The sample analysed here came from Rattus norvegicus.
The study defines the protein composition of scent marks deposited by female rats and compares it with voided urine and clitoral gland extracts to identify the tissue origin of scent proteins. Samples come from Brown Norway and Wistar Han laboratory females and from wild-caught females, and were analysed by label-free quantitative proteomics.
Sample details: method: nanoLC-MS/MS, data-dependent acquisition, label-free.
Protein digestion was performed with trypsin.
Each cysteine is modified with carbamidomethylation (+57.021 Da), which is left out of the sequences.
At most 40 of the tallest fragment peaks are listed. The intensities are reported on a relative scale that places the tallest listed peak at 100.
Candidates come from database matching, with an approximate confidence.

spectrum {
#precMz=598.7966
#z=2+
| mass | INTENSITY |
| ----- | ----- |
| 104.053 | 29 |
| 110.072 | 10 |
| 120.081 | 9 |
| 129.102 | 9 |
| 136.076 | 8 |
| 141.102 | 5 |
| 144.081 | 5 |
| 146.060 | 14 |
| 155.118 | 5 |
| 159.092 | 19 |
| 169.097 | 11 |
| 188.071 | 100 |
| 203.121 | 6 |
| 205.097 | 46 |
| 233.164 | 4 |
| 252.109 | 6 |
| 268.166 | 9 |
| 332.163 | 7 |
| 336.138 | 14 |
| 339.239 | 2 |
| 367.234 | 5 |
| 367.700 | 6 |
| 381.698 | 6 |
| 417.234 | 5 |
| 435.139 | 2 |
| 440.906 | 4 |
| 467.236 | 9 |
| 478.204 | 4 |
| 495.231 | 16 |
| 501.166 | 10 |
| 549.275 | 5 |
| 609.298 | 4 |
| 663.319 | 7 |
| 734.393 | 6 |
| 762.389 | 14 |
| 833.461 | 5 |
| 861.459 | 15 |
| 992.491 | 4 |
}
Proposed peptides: {"DKNHPAVVMW": 0.99}
Modifications: none | Formula: C54H81N15O14S | Monoisotopic mass: 1195.5808 Da | From protein: Beta-glucuronidase (Gusb, P06760) | Protein positions: 433-442 | Neutral mass: 1195.579 Da | Specificity: one end was not made by the enzyme
Peaks accounted for: {"205.097": "y1", "336.138": "y2", "495.231": "b4", "663.319": "b6", "332.163": "b6^2", "762.389": "b7", "381.698": "b7^2", "861.459": "b8", "992.491": "b9", "478.204": "b4-17", "467.236": "a4", "734.393": "a7", "833.461": "a8", "141.102": "internal-PA-28", "169.097": "internal-PA", "252.109": "internal-NH", "268.166": "internal-PAV", "367.234": "internal-PAVV", "104.053": "imm M", "110.072": "imm H", "159.092": "imm W"}